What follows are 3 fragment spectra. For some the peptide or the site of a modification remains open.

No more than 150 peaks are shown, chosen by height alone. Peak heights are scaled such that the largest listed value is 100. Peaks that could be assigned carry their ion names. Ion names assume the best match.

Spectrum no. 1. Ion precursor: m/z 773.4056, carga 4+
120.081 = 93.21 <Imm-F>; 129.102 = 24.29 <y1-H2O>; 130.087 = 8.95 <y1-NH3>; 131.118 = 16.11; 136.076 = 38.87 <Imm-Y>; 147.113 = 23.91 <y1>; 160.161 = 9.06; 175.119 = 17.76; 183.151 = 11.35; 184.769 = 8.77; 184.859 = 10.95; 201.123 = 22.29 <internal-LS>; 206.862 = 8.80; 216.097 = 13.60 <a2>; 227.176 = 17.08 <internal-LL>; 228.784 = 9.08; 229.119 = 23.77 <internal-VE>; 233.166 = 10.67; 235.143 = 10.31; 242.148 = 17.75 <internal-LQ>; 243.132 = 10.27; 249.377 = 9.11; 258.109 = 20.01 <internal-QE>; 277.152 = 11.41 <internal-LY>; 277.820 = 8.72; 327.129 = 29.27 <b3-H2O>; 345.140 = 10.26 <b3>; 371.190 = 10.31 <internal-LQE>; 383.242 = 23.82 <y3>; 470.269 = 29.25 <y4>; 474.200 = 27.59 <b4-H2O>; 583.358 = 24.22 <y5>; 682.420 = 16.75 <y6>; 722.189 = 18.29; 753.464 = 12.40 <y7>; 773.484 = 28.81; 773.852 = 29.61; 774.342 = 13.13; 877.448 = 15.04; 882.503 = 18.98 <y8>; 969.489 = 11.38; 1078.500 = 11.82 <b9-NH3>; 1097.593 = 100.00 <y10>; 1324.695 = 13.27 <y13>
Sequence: ENTFLYVEVLLQESTGGLSQEAVLSHVK
Confidence: 0.90
Modifications: none
Formula: C138H220N34O46
Monoisotopic mass: 3089.5921 Da
Bond coverage: 10 of 27
Measured neutral mass: 3089.593 Da
Order not shown by the fragments: E1-T3, F4-T15, G16-L18, S19-Q20, H26-V27

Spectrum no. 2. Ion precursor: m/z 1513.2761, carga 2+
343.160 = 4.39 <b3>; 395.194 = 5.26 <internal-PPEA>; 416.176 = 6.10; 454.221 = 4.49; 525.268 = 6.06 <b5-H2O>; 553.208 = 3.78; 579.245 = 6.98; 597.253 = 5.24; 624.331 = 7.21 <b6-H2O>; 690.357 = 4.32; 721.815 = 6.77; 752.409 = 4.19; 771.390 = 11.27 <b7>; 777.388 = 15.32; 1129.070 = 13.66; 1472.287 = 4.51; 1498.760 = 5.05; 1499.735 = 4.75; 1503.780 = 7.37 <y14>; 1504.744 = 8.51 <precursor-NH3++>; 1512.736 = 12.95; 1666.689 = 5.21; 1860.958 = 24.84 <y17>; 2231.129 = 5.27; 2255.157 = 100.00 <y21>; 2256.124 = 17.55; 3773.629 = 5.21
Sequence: NLDVTVEPPEAPLFPADELYGIVGDNLK
Confidence: 0.60
Measured neutral mass: 3024.538 Da

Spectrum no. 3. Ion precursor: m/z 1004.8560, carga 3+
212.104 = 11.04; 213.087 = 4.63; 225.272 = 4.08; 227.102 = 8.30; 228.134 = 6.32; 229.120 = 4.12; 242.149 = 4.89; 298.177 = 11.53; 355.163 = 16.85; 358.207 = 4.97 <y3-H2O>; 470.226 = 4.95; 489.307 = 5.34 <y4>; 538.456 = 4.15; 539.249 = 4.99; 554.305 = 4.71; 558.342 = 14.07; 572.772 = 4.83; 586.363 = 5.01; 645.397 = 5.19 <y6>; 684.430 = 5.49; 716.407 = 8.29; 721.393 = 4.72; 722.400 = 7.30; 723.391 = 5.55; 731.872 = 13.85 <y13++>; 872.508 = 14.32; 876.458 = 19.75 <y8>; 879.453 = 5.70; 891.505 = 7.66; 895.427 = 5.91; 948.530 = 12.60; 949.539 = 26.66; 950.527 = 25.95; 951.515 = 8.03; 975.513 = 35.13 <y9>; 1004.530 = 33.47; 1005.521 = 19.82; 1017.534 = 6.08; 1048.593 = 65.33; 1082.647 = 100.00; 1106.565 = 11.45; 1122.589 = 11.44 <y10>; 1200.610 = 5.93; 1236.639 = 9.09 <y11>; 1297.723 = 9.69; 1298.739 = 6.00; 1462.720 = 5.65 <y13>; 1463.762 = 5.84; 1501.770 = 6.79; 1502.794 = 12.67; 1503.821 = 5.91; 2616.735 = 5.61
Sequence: LLGLGMALLENVDPNPENFVC(cam)AGVIQTK
Confidence: 0.90
Modifications: carbamidomethylation on C21
Formula: C133H218N34O41S2
Monoisotopic mass: 3011.5460 Da
Bond coverage: 7 of 27
Measured neutral mass: 3011.546 Da
Order not shown by the fragments: L1-N15, P16-E17, C21-A22, G23-V24, I25-K28

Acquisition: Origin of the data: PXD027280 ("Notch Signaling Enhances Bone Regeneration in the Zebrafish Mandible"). Sample from Danio rerio. Homogenized mandible tissue protein (200 µg) digested by FASP with LysC and trypsin, C18 desalted; nanoUPLC 180 min reversed-phase gradient on Q Exactive HF, positive ESI, Top15 data-dependent HCD. The proteins underwent trypsin digestion. Instrument: Q Exactive HF. The software merged each recognised isotope cluster into one peak at charge 1.